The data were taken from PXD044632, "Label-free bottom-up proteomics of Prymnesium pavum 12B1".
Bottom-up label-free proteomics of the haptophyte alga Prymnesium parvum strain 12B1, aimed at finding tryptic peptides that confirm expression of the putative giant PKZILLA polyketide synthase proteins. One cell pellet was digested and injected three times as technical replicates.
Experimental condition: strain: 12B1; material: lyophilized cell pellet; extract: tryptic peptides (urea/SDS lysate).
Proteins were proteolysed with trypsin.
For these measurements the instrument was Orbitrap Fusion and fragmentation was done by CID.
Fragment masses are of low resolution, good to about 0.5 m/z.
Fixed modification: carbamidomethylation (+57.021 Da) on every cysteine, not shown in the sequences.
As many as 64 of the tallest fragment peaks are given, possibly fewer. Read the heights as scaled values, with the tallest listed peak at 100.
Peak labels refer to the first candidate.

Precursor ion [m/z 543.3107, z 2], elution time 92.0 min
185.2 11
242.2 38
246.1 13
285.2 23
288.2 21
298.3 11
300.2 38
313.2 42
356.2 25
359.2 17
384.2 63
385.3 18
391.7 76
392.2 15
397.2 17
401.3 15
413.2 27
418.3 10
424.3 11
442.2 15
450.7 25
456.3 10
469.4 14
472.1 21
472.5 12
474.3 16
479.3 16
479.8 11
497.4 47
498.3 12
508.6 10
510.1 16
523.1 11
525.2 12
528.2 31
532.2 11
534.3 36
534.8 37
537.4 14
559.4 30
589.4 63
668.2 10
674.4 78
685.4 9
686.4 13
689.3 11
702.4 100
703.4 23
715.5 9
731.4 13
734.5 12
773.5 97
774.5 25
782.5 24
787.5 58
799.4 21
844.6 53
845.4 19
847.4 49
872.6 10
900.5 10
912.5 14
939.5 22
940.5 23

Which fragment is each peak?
{"242.2": "b3", "246.1": "y2", "285.2": "a4", "313.2": "b4", "359.2": "y3", "384.2": "b5", "385.3": "b5+i", "474.3": "y4", "479.3": "b6-H2O or y9(2+)", "497.4": "b6", "498.3": "b6+i", "534.3": "precursor-H2O(2+)", "589.4": "y5", "685.4": "y6-NH3", "702.4": "y6", "703.4": "y6+i", "773.5": "y7", "774.5": "y7+i", "844.6": "y8", "845.4": "y8+i", "939.5": "b10"}

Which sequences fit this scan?
1. AGLAALDDLVK [99%]

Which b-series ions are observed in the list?
b3, b4, b5, b6 and b10.

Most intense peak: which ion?
That's y6 at m/z 702.4, in other words the last 6 residues (LDDLVK), charge 1+.

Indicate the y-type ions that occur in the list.
y2, y3, y4, y5, y6, y7 and y8.

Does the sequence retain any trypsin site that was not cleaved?
No missed cleavages.